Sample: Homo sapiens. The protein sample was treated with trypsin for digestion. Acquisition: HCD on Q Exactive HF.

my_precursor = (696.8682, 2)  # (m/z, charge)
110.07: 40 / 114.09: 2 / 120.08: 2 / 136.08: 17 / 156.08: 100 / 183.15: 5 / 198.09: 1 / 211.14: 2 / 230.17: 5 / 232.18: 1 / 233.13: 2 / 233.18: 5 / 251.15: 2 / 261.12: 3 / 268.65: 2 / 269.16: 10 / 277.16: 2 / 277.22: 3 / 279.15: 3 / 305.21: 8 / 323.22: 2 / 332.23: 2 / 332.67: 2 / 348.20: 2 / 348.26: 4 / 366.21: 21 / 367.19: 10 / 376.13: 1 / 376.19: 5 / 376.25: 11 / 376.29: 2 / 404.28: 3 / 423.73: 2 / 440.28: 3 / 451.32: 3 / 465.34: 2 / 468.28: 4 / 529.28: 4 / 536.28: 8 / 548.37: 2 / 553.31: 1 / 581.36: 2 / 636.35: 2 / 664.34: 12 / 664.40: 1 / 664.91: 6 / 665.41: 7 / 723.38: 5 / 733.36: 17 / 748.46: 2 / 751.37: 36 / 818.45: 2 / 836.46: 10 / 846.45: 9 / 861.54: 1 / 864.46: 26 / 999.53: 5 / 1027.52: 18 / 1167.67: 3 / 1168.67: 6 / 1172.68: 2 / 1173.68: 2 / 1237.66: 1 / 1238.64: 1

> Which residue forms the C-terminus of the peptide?
Histidine, H.

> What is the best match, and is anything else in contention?
[TMTpro]-AC[Carbamidomethyl]QSIYPLH
P(correct): 0.99

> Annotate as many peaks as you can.
156.08 = y1 +H, 269.16 = y2 +L, 366.21 = y3 +P, 529.28 = y4 +Y, 376.25 = b1 +[TMTpro]-A, 536.28 = b2 +C[Carbamidomethyl], 664.34 = b3 +Q, 751.37 = b4 +S, 864.46 = b5 +I, 1027.52 = b6 +Y, 1237.66 = b8 +PL, 251.15 = y2-H2O, 348.20 = y3-H2O, 733.36 = b4-H2O, 846.45 = b5-H2O, 348.26 = a1, 636.35 = a3, 723.38 = a4, 836.46 = a5, 999.53 = a6, 183.15 = internal-PL-CO, 211.14 = internal-PL, 233.13 = internal-YP-CO, 261.12 = internal-YP, 376.13 = internal-C[Carbamidomethyl]QS, 110.07 = immonium H, 136.08 = immonium Y, 305.21 = tag ion

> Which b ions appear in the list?
b1, b2, b3, b4, b5, b6 and b8.

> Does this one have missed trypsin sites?
No, none.

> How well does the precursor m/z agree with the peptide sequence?
By calculation the m/z is 696.8669, which means an error of +1.9 ppm.